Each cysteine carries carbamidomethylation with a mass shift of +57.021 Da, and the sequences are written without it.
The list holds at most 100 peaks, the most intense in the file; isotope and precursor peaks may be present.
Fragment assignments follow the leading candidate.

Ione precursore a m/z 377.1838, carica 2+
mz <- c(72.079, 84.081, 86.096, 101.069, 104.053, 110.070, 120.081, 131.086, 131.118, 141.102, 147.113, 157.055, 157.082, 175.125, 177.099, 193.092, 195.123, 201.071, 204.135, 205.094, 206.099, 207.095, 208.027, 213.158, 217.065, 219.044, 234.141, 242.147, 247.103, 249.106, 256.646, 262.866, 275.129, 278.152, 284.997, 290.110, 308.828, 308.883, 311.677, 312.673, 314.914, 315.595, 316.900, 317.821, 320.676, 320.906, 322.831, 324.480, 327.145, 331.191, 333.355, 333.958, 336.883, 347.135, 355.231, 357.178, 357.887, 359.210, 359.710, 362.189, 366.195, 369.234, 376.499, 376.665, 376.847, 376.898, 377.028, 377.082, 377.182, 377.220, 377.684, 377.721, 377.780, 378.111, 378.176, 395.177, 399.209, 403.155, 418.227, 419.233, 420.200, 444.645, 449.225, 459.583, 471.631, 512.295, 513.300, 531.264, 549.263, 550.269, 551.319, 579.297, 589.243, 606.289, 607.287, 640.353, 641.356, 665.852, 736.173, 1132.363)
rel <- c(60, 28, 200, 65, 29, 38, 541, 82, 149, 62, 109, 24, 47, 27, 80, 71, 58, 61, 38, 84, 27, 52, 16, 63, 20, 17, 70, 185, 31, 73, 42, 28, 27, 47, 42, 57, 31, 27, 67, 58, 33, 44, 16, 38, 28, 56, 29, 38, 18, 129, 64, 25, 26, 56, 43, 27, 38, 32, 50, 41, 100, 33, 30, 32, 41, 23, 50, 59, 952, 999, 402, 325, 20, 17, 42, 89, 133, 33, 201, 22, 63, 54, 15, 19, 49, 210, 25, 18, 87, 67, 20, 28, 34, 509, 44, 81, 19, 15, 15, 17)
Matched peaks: K-NH3 immonium at 84.081; M immonium at 104.053; F immonium at 120.081; y1 at 147.113; a2 at 177.099; b2 at 205.094; b2 isotope at 206.099; y2 at 234.141; y3 at 331.191; prec++ at 377.182; prec++ isotope at 377.684; y4 at 418.227; y4 isotope at 419.233; y5-H2O at 531.264; y5 at 549.263; b6-H2O at 589.243; y6 at 606.289; y6 isotope at 607.287
Candidates, best first:
- FGMSPSK, 95%
Calculated mass: 752.3527 Da; Error: +0.4 ppm; Bond coverage: 6 of 6; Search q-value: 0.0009; Precursor neutral mass: 752.353 Da

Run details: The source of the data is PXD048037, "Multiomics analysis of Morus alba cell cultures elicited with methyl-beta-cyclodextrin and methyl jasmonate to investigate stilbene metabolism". The biological material was derived from Morus alba. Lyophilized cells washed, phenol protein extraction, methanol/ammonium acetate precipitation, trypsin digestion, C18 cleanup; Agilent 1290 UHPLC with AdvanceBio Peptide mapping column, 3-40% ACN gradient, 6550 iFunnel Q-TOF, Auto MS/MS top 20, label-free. Experimental condition: material: suspension culture cells; extract: total protein, phenol extraction, tryptic digest; time: 72 h. Digestion was done with trypsin. MS2 spectra: CID, acquired on 6550 iFunnel Q-TOF LC/MS.